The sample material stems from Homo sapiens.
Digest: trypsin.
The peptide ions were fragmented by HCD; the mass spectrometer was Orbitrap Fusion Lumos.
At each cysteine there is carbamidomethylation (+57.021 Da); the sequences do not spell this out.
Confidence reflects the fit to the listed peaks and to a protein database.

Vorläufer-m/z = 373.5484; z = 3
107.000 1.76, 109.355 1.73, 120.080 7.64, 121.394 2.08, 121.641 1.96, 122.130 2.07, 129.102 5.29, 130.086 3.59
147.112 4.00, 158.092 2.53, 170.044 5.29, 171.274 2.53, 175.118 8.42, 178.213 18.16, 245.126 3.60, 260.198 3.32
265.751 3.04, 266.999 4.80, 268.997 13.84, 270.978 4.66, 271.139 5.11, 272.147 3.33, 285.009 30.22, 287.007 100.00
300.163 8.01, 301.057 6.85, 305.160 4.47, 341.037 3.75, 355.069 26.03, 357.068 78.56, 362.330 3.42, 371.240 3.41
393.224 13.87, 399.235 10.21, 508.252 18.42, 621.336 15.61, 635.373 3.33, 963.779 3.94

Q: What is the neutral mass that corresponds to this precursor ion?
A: The calculation (m/z − 1.00728) × 3 returns 1117.623 Da.

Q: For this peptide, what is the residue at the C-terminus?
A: Arginine, symbol R.

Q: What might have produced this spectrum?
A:
- GK(+114.04)VVIDAFR (near certain)

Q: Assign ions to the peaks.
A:
175.118	y1 +R
393.224	y3 +AF
508.252	y4 +D
621.336	y5 +I
300.163	b2 +GK(+114.04)
399.235	b3 +V
158.092	y1-NH3
305.160	y2-NH3
371.240	a3
120.080	imm. F